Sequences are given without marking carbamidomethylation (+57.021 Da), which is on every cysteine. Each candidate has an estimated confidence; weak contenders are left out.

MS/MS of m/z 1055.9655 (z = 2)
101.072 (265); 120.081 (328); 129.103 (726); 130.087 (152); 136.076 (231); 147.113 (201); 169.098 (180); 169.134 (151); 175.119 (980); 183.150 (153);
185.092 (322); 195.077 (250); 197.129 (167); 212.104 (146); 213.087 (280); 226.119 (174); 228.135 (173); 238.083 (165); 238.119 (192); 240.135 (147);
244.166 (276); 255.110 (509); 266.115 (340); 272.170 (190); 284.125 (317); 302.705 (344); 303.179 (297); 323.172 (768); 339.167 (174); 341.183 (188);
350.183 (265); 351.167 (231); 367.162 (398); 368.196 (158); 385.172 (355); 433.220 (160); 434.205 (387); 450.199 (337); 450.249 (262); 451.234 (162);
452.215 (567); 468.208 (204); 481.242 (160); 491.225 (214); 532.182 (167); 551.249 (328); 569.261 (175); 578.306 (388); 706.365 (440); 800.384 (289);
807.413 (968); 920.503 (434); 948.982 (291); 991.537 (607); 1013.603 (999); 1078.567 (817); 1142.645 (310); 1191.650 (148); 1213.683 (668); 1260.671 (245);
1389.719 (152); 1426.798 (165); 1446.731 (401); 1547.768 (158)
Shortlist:
1) QGS[Phospho]LTGES[Phospho]LSALTQQFQR 95%
2) QGSLT[Phospho]GES[Phospho]LSALTQQFQR 5%
Precursor mass error: +1.5 ppm; Precursor neutral mass: 2109.916 Da; Residues whose order the peaks leave open: Q1-S8
Identified fragments, taking the likeliest candidate: 175.119 y1, 807.413 y6, 1078.567 y9, 991.537 y8, 255.110 b3-H3PO4, 706.365 y5, 920.503 y7, 1446.731 y13-H3PO4, 578.306 y4, 120.081 immonium F, 303.179 y2, 101.072 a1, 450.249 y3, 1260.671 y11-H3PO4, 433.220 y3-NH3, 368.196 b4-H3PO4, 1389.719 y12-H3PO4, 1191.650 y10

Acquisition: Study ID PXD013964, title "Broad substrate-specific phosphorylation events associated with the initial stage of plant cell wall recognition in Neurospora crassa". organism=Neurospora crassa. The sample: strain: FGSC 2489; genotype: wild type; medium: Vogel's salts, pre-grown on 2% sucrose; treatment: glucomannodextrins; dose: 2 mM; time: 2 minute; extract: IMAC phosphopeptide enrichment. The mass spectrometer was Q Exactive.